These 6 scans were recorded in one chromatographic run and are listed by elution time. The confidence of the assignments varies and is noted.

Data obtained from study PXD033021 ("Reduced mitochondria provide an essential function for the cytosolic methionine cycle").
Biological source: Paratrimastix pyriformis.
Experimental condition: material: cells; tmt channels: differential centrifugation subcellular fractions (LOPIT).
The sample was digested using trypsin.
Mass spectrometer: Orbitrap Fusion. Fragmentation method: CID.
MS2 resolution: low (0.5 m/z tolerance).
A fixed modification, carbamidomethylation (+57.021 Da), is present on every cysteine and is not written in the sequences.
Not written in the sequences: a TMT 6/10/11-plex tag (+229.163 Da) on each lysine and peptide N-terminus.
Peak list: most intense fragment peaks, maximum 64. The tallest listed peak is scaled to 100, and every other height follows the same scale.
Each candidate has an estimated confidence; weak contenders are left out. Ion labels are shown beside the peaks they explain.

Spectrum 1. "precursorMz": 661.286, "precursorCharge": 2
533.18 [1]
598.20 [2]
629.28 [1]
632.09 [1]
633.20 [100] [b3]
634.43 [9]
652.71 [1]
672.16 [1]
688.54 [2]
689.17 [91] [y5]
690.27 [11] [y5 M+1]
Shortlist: {"CQDPPCCR": "60%", "other": "40%"}

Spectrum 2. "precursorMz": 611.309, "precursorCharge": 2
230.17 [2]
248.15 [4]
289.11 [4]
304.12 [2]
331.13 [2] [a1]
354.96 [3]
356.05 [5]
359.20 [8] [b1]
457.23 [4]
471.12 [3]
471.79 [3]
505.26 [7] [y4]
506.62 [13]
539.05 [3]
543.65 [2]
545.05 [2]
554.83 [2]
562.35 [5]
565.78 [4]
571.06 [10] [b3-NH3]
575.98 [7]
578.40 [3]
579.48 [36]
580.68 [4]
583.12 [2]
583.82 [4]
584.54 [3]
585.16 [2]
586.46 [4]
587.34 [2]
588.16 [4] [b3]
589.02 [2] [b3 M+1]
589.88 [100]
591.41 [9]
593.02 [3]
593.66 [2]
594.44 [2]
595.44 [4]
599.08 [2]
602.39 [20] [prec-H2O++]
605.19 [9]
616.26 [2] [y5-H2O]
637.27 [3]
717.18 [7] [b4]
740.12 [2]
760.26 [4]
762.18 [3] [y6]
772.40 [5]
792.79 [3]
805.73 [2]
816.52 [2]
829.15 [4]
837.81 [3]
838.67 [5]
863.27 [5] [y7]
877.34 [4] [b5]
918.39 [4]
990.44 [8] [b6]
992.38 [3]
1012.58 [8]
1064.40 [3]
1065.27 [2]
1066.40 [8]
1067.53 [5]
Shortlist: {"ETQECLGR": "90%"}

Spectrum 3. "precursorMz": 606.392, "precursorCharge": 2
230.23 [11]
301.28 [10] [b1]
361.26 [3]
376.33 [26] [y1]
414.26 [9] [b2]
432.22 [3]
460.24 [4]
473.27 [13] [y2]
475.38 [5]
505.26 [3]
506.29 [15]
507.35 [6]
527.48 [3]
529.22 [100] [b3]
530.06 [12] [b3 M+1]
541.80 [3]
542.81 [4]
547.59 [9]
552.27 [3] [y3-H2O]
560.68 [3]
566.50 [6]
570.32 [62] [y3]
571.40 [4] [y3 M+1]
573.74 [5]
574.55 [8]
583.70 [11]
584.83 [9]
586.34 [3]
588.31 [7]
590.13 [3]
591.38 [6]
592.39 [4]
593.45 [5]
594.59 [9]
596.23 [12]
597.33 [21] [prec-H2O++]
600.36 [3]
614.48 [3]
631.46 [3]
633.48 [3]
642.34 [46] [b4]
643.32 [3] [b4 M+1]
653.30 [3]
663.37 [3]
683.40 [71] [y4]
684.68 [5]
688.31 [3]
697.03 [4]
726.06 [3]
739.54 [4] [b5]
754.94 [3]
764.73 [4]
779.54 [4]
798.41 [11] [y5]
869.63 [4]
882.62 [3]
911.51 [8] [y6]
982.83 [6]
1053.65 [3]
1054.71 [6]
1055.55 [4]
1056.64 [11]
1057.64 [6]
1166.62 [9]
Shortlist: {"AIDLPPK": "99%"}

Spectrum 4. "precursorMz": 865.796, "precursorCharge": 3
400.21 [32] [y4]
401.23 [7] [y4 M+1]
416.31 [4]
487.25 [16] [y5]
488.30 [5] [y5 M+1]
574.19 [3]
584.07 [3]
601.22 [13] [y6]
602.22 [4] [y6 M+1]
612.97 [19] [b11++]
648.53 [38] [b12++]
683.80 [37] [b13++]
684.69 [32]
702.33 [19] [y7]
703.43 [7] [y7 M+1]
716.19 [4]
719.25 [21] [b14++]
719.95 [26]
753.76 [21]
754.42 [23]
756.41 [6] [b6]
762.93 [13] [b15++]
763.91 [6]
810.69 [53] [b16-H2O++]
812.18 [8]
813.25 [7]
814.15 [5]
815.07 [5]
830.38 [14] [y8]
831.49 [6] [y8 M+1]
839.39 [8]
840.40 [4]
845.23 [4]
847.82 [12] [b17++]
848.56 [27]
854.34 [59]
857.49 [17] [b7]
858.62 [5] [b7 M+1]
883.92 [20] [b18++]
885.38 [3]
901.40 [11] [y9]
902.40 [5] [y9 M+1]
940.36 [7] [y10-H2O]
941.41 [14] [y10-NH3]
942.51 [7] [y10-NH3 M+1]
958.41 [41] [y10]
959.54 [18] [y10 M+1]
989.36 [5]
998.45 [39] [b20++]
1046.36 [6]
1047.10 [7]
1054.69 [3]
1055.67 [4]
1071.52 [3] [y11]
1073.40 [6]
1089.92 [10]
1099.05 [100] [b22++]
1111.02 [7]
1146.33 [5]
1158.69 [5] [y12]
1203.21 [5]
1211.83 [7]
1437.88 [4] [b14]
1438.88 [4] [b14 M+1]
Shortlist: {"LADGGLTPAQAAAASLGAQTNSPGAR": "90%"}

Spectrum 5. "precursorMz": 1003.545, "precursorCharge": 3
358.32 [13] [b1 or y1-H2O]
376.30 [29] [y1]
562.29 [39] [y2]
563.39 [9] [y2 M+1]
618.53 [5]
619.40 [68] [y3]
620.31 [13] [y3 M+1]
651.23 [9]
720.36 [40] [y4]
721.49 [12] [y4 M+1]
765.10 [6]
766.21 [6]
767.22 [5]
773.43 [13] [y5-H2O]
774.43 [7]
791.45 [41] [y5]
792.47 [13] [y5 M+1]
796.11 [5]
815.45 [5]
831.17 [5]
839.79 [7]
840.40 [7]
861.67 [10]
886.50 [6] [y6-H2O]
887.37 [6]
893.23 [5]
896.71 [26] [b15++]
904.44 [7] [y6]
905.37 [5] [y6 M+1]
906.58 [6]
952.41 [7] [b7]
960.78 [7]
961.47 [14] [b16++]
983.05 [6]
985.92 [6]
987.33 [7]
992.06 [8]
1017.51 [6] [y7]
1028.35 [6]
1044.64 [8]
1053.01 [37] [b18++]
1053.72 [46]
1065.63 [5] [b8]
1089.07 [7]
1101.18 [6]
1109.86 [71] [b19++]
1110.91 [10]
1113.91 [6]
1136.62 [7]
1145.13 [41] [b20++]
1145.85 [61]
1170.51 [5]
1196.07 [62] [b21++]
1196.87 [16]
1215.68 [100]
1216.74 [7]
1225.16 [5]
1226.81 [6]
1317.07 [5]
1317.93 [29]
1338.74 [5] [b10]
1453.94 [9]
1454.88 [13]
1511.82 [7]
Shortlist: {"QPPVDGELCLDGPALEALLATGWK": "99%"}

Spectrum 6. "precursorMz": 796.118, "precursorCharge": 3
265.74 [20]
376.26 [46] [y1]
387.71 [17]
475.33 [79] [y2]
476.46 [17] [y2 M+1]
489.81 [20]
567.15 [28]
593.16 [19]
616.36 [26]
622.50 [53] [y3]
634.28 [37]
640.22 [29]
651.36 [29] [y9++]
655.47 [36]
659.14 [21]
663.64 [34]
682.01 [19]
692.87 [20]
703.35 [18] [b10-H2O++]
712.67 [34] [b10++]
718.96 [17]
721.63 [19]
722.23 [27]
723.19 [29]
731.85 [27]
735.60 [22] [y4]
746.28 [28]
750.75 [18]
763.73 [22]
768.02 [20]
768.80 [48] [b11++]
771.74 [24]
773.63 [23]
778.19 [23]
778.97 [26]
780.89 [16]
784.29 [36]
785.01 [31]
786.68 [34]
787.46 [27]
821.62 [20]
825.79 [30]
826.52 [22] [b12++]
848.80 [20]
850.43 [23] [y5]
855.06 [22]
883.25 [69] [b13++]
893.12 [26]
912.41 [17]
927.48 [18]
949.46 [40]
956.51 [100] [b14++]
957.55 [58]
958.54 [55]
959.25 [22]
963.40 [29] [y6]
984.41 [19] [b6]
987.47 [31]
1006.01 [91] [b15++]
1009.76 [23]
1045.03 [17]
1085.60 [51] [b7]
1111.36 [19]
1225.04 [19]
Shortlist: {"SFIDEYTPQLIDLFVK": "99%"}